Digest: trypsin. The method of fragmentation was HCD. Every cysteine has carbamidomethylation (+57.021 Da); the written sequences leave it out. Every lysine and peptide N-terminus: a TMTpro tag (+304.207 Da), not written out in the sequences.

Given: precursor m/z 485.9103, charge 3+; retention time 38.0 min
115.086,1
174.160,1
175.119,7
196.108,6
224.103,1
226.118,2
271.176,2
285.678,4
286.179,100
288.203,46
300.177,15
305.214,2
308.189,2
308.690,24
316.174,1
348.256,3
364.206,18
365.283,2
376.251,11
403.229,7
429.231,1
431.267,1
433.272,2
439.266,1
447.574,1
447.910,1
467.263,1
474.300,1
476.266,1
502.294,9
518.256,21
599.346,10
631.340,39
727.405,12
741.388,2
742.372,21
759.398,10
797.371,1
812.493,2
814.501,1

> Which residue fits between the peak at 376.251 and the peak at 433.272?
The spacing comes out at 57.021. That corresponds to glycine (G), residue mass 57.021.

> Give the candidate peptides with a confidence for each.
AGS(ph)PQLDDIR (secure)

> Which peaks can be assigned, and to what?
175.119 is y(1) | 226.118 is int(PQ) | 271.176 is y(2)-NH3 | 288.203 is y(2) | 305.214 is tag ion | 316.174 is y(5)²⁺ | 348.256 is a(1) | 376.251 is b(1) | 403.229 is y(3) | 433.272 is b(2) | 502.294 is b(3)-H3PO4 | 518.256 is y(4) | 599.346 is b(4)-H3PO4 | 631.340 is y(5) | 727.405 is b(5)-H3PO4 | 741.388 is y(6)-H2O | 742.372 is y(6)-NH3 | 759.398 is y(6)